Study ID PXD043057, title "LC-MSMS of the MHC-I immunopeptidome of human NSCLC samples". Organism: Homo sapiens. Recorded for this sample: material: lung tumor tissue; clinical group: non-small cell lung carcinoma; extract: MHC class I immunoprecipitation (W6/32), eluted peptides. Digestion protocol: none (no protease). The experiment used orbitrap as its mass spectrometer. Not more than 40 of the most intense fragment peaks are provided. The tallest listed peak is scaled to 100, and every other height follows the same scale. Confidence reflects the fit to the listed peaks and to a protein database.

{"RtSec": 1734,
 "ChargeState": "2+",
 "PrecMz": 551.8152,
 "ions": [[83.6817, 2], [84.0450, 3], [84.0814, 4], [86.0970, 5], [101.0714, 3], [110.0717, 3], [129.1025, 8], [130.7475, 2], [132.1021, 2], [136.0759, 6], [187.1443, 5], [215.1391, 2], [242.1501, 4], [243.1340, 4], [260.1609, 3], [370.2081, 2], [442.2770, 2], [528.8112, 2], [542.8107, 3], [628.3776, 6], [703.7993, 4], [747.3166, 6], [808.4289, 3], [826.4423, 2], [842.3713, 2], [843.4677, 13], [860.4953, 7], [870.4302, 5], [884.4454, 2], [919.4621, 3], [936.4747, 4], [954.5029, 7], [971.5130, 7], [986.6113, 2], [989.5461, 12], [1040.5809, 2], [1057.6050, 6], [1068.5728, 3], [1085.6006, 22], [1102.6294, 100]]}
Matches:
  TLREKSQQL - 99%
Chemical formula: C46H83N15O16
Calculated monoisotopic mass: 1101.6142 Da
Precursor error: +1.5 ppm
Matched intensity: 24%
Bonds covered: 4 of 8
Protein's organism: Homo sapiens
Order not shown by the fragments: T1-L2, R3-K5, S6-Q7
Fragment ions:
y1	132.1021
y2	260.1609
b2	215.1391
b5	628.3776
b7	843.4677
y2-H2O	242.1501
y2-NH3	243.1340
y3-H2O	370.2081
b7-NH3	826.4423
b8-NH3	954.5029
a2	187.1443
precursor-H2O^2	542.8107
immonium E-H2O	84.0450
immonium K-NH3	84.0814
immonium L/I	86.0970
immonium Q	101.0714